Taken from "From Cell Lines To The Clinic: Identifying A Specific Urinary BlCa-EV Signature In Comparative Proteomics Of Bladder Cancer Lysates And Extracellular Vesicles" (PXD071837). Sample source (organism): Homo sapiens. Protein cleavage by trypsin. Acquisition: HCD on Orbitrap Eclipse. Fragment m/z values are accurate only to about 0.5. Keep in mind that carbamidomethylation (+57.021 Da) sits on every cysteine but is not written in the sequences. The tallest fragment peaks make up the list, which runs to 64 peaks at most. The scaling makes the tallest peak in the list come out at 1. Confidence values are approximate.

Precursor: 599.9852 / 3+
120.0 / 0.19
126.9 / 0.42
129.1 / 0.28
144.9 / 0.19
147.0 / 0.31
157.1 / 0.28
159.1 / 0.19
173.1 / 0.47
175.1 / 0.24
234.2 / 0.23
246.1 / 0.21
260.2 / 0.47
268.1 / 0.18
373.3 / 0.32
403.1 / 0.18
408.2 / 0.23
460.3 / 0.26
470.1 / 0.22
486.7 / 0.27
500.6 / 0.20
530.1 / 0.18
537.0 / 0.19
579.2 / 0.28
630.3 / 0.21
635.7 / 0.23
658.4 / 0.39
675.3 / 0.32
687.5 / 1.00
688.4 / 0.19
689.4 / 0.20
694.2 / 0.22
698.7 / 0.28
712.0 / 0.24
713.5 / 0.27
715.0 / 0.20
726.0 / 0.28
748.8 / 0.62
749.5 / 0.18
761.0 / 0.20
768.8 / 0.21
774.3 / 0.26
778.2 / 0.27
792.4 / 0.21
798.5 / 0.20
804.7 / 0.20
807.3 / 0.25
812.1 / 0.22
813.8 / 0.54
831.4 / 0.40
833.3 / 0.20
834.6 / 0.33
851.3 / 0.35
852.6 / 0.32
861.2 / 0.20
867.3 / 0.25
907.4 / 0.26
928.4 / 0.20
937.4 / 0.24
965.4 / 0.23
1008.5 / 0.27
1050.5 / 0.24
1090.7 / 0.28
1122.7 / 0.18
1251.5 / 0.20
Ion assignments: 687.5 = y6, 748.8 = y12++, 813.8 = y13++, 173.1 = b2, 260.2 = y2, 851.3 = b7, 834.6 = y7, 373.3 = y3, 147.0 = y1, 698.7 = y11++, 129.1 = y1-H2O, 713.5 = b12++, 761.0 = b13-H2O++, 120.0 = immonium F, 688.4 = y6 iso1, 403.1 = b4
Suggested sequence: GDETYRELFNSILLK, probability 0.99
PTMs: none | Theoretical neutral mass: 1796.9309 Da | Explained intensity: 34% | Bond coverage: 9 of 14 | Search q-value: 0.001 | Residues the ladder does not order: G1-D2, Y5-E7, N10-I12